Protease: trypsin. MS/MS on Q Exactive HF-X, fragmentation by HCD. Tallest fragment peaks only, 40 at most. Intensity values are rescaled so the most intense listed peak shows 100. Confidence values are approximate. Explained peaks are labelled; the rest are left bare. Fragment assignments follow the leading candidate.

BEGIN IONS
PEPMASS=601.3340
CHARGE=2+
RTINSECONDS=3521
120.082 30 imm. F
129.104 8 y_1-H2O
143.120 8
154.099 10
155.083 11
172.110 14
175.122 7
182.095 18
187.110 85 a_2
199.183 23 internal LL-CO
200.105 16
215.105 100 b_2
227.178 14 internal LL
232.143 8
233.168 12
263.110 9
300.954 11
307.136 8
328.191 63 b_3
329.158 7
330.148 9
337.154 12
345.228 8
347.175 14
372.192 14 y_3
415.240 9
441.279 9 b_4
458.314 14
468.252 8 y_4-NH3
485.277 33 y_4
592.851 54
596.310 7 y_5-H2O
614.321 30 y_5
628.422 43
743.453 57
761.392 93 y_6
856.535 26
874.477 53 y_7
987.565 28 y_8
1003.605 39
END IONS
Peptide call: DVLLFELD[Dehydrated]QK (good)
Modifications: dehydration on D8
Monoisotopic mass: 1200.6390 Da
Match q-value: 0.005
Source protein: Aldehyde-alcohol dehydrogenase (adhE, A0AB35G039)
Residues: 342-351
Residues the ladder does not order: D1-V2, D8-K10